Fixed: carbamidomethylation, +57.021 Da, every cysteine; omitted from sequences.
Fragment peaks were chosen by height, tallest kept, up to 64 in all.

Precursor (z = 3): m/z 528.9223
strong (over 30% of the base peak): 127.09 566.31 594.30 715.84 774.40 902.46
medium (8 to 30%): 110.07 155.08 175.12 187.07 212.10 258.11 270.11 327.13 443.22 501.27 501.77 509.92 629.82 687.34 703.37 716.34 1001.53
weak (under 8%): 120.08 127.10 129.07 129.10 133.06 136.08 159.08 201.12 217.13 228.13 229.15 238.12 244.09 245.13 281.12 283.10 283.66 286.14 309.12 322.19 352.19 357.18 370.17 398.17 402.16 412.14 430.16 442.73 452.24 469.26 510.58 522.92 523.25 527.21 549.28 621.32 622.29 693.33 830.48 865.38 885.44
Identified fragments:
| m/z | ion |
|---|---|
| 175.12 | y1 +R |
| 322.19 | y2 +F |
| 469.26 | y3 +F |
| 566.31 | y4 +P |
| 283.66 | y4^2 |
| 703.37 | y5 +H |
| 352.19 | y5^2 |
| 774.40 | y6 +A |
| 902.46 | y7 +Q |
| 1001.53 | y8 +V |
| 501.27 | y8^2 |
| 594.30 | y10^2 +GE |
| 629.82 | y11^2 +A |
| 687.34 | y12^2 +D |
| 715.84 | y13^2 +G |
| 509.92 | y14^3 +P |
| 155.08 | b2 +GP |
| 212.10 | b3 +G |
| 327.13 | b4 +D |
| 398.17 | b5 +A |
| 549.28 | y4-NH3 |
| 885.44 | y7-NH3 |
| 443.22 | y7-NH3^2 |
| 309.12 | b4-H2O |
| 127.09 | a2 |
| 370.17 | a5 |
| 522.92 | parent-H2O^3 |
| 523.25 | parent-NH3^3 |
| 129.07 | internal AG |
| 159.08 | internal DA-CO |
| 187.07 | internal DA |
| 217.13 | internal PF-CO |
| 228.13 | internal VQ |
| 244.09 | internal GDA |
| 245.13 | internal PF |
| 258.11 | internal AGE |
| 270.11 | internal PGD |
| 286.14 | internal GEV |
| 357.18 | internal EVQ |
| 527.21 | internal PGDAGE |
| 110.07 | Imm-H |
| 120.08 | Imm-F |
| 501.77 | y8^2 iso1 |
Suggested sequence: GPGDAGEVQAHPFFR
Probability correct: 99%
PTMs: none
Formula: C71H101N21O21
Calculated monoisotopic mass: 1583.7481 Da
Explained intensity: 88%
Protein match: Ribosomal protein S6 kinase beta-1 (RPS6KB1, P23443)
Neutral mass: 1583.745 Da
Stretches of unproven order: G6-E7

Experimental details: Sample source (organism): Homo sapiens. How were the ions fragmented? By HCD.